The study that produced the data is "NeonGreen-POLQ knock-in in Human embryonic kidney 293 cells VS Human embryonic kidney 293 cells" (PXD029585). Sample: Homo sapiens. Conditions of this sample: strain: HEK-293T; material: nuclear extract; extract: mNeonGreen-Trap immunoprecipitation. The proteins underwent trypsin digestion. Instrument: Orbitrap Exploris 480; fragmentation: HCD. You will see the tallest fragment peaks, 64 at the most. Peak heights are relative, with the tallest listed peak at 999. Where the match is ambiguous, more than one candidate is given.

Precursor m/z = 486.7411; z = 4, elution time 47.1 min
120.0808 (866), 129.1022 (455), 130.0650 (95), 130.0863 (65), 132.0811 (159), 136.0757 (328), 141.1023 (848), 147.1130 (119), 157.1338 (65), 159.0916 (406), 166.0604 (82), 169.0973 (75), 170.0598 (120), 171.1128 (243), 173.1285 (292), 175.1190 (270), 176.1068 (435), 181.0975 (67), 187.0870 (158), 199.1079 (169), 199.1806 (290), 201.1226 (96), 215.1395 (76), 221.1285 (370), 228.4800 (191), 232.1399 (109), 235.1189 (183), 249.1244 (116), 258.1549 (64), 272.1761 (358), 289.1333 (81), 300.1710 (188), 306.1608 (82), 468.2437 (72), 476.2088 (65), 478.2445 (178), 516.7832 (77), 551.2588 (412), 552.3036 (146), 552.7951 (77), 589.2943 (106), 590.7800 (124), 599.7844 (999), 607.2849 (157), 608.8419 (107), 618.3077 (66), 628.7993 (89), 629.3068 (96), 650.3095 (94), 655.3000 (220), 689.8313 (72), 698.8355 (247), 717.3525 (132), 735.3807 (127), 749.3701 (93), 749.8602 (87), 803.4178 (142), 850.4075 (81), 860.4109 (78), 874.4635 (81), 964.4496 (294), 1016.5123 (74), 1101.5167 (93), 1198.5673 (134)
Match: LWFTPTPHNDKEAMTR - 98%
Molecular formula: C87H130N24O25S; Theoretical neutral mass: 1942.9360 Da; Share of listed intensity explained: 51%; Source protein: Nipped-B-like protein (NIPBL, Q6KC79); Protein positions: 1913-1928; Order not fixed by the main ion series: L1-W2, F3-T4, A13-T15
Fragment assignments: 599.78 -> y10^2, 120.08 -> imm F, 551.26 -> y9^2, 159.09 -> imm W, 221.13 -> int FT-CO, 272.18 -> a2, 964.45 -> y8, 175.12 -> y1, 698.84 -> y12^2, 171.11 -> int TP-CO, 300.17 -> b2, 235.12 -> int PH, 478.24 -> y4, 199.11 -> int TP, 607.28 -> y5, 1198.57 -> y10, 735.38 -> y6, 590.78 -> y10-H2O^2, 249.12 -> int FT, 650.31 -> y11^2, 1101.52 -> y9, 850.41 -> y7, 689.83 -> y12-H2O^2, 181.10 -> int TP-H2O, 258.15 -> y2-H2O